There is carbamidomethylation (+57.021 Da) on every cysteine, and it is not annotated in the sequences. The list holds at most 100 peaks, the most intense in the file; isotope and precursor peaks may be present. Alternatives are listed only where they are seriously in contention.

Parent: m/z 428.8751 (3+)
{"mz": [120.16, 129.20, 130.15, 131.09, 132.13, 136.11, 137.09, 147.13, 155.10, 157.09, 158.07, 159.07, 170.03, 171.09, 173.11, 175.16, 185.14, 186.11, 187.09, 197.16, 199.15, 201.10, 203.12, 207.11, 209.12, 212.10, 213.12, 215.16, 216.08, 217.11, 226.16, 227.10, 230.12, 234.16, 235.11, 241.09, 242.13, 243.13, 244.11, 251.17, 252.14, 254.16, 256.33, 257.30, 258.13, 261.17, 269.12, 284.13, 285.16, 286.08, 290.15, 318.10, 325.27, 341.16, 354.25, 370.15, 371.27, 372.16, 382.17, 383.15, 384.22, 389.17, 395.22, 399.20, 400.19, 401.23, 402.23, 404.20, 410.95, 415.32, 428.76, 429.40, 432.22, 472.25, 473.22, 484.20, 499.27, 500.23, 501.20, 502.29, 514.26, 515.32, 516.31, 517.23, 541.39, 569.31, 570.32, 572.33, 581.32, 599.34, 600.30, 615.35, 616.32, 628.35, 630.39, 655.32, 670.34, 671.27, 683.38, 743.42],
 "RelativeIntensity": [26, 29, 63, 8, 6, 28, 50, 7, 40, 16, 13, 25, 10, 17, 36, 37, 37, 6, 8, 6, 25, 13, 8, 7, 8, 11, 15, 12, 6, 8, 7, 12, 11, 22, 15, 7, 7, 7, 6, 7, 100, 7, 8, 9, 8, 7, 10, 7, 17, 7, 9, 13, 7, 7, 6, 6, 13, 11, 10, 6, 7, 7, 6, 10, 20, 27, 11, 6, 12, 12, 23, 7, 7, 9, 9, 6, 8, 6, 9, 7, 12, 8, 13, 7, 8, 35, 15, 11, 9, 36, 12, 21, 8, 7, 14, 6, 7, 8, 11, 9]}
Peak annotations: 155.10 y1, 252.14 y2, 415.32 y3, 472.25 y4, 569.31 y5, 285.16 y5^2, 683.38 y6, 410.95 y7^2, 484.20 y8^2, 203.12 b2, 318.10 b3, 137.09 y1-H2O, 234.16 y2-H2O, 185.14 b2-H2O, 175.16 a2, 290.15 a3, 120.16 imm F, 136.11 imm Y, 570.32 y5 13C
Likeliest peptide: TTDFHNPGYPK(+8)
Est. probability: 99%
PTMs: a heavy SILAC label on K11 | Calculated mass: 1283.6026 Da | Error: +0.7 ppm | From protein: Protein FAM83D (FAM83D, Q9H4H8) | Protein's organism: Homo sapiens | Neutral mass: 1283.603 Da | Order not fixed by the main ion series: none

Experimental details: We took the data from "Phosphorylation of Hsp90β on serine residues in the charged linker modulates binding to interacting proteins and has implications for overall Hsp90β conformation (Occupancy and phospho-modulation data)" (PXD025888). The sample is from Homo sapiens. MS used: Orbitrap Fusion. The fragment scans are low resolution (about ±0.5 m/z).